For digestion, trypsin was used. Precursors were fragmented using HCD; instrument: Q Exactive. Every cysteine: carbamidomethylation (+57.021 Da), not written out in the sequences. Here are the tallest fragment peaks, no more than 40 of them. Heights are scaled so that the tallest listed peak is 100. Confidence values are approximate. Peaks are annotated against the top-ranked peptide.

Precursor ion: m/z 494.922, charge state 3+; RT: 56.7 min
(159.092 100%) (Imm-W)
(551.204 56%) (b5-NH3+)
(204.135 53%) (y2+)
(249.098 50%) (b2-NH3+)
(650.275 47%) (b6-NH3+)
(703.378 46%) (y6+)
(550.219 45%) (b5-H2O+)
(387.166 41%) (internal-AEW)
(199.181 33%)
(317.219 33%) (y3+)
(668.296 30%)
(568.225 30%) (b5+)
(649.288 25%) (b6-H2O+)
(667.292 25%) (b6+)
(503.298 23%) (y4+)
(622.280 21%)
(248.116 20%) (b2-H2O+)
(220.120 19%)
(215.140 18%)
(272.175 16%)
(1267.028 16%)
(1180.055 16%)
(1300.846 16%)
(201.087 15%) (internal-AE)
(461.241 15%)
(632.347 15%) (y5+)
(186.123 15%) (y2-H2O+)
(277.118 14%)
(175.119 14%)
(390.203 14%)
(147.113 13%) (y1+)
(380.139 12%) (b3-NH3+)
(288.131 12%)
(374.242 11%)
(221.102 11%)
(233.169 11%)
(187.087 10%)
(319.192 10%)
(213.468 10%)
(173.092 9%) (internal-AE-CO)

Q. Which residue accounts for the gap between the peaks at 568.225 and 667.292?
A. gap=99.067; residue=valine (V); residue mass=99.068

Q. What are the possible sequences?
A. QHMGNVLAEWLGK
P(correct): 99%

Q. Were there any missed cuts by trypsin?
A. No, none.

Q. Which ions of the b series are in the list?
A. b5 and b6.

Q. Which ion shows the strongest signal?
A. The peak at m/z 159.092 is the ion Imm-W, which here means the immonium ion of tryptophan.

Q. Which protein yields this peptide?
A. 2,3-bisphosphoglycerate-independent phosphoglycerate mutase (MMYC01_206046, A0A175VZ47), residues 310 to 322.